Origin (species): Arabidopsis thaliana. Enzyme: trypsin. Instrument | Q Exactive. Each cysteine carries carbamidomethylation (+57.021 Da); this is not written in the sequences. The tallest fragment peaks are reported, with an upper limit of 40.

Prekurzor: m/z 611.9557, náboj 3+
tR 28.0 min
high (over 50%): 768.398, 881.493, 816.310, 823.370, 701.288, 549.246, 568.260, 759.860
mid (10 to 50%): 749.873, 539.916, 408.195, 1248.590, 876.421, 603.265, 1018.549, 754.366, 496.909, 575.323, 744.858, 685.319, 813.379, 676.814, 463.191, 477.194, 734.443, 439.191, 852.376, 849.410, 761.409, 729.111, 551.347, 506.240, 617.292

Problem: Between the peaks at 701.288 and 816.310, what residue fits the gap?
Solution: Spacing 115.022 -> aspartate (D), residue mass 115.027.

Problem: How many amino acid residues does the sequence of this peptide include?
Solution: Length: 15 residues.

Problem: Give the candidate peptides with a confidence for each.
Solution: {"HAETFDDHLRFFEGL": 0.99}

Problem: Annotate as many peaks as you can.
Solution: y6 = 768.40, y7 = 881.49, b7 = 816.31, b13++ = 823.37, b6 = 701.29, b5-H2O = 568.26, y10 = 1248.59, b10-NH3++ = 603.27, y8 = 1018.55, b11++ = 685.32, y13++ = 813.38, b11-NH3++ = 676.81, b8++ = 477.19, b4 = 439.19

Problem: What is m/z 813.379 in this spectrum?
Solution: Assignment for m/z 813.379: y13++, i.e. the last 13 residues (ETFDDHLRFFEGL), charge 2+.